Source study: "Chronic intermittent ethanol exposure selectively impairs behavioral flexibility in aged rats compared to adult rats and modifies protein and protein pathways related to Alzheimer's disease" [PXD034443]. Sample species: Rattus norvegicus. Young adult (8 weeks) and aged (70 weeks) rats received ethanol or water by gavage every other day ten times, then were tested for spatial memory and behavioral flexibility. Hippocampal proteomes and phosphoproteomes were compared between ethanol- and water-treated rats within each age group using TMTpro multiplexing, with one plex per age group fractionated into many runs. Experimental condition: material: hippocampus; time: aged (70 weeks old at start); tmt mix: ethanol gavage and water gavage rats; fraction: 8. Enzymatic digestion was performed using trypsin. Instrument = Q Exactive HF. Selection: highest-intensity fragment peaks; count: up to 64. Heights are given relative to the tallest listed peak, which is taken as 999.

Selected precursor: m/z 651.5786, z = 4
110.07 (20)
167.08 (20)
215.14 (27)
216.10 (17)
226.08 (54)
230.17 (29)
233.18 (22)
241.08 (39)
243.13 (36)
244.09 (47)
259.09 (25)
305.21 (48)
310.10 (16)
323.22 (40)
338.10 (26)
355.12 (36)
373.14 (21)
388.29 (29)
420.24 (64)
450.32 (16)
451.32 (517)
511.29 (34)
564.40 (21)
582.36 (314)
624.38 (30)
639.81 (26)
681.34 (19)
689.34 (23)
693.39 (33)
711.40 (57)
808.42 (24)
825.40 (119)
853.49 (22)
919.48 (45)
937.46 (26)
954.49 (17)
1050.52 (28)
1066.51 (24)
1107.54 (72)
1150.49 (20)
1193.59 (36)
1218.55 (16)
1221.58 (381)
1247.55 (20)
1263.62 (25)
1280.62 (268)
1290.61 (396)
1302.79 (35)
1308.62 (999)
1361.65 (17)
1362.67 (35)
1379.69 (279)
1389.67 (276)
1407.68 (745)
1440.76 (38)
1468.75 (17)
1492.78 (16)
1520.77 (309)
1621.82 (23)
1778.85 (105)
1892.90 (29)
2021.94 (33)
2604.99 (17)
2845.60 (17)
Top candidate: [TMTpro]-N[Deamidated]RDVEMGNSVIEENEMK[TMTpro], probability 99%
Elemental formula: C95[13C]14H181N25[15N]4O39S2
Mass error: -0.4 ppm
Explained intensity: 87%
Backbone bonds with an ion: 13 of 16
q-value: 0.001
Protein: Excitatory amino acid transporter 1 (Slc1a3, P24942)
Order not fixed by the main ion series: R2-E5
Annotation: b9 (1308.62), b10 (1407.68), y1 (451.32), b9-H2O (1290.61), b8 (1221.58), y2 (582.36), b11 (1520.77), a10 (1379.69), b10-H2O (1389.67), a9 (1280.62), b13 (1778.85), b7 (1107.54), b1 (420.24), y3 (711.40), internal EN-H2O (226.08), whole tag (305.21), internal EN (244.09), b5 (919.48), internal EE-H2O (241.08), internal IE (243.13), internal EEN-H2O (355.12), a8 (1193.59), y3-H2O (693.39), b15 (2021.94), b14 (1892.90), b6 (1050.52), internal IE-CO (215.14), y5-NH3 (937.46), internal EE (259.09), y6-NH3 (1066.51), y4-NH3 (808.42), internal EEN (373.14), y5 (954.49), internal EN-CO (216.10), a11 (1492.78)